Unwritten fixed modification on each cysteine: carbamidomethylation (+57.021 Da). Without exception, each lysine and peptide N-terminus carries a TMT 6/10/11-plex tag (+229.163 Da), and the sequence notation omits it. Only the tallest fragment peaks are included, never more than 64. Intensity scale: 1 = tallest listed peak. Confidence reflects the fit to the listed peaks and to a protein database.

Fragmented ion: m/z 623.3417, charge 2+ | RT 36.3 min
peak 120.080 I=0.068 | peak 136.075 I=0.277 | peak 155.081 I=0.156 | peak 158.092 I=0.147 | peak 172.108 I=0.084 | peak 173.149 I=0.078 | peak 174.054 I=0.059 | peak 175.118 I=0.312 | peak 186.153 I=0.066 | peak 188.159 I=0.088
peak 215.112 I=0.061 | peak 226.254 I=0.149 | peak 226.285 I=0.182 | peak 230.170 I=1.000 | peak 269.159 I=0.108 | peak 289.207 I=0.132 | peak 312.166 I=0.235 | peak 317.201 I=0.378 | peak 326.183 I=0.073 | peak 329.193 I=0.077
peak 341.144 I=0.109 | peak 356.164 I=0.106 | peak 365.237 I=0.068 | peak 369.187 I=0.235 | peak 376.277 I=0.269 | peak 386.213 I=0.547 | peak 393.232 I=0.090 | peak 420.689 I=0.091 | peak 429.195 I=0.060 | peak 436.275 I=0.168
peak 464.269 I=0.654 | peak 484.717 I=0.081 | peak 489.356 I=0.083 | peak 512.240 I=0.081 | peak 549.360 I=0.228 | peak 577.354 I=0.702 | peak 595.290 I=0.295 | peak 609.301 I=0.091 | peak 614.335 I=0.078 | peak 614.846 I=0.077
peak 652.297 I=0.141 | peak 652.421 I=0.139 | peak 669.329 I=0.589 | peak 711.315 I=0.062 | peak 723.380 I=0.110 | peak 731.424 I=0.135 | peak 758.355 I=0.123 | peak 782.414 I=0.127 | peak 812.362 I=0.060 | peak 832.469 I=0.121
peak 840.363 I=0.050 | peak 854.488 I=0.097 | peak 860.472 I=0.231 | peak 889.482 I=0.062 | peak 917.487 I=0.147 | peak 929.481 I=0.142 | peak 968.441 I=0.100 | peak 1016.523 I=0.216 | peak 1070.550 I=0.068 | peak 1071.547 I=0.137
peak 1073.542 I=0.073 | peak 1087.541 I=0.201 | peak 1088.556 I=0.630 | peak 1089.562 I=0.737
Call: SFLPGEGPGR
Match probability: 0.99
Chemical formula: C53[13C]4H89N14[15N]O16
Calculated mass: 1244.6716 Da
Share of listed intensity explained: 56%
Backbone bonds with an ion: 7 of 9
Protein: SH3 and PX domain-containing protein 2B (SH3PXD2B, A1X283)
Location: 699-708
Species: Homo sapiens
Precursor neutral mass: 1244.669 Da
Ions assigned: 230.17 cleaved tag; 577.35 b3+; 464.27 b2+; 669.33 y7+; 386.21 y4+; 317.20 b1+; 175.12 y1+; 312.17 y3-NH3+; 369.19 y4-NH3+; 860.47 b6+; 549.36 a3+; 436.28 a2+; 155.08 int. PG; 158.09 y1-NH3+; 917.49 b7+; 929.48 y9+; 652.30 y7-NH3+; 731.42 b5+; 289.21 a1+; 782.41 y8+; 832.47 a6+; 341.14 int. PGEG; 614.34 p-H2O++; 329.19 y3+; 120.08 imm F; 215.11 y2-NH3+

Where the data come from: The sample originates from Homo sapiens. Protease for the digest: trypsin. MS2 spectra: HCD, acquired on Orbitrap Fusion.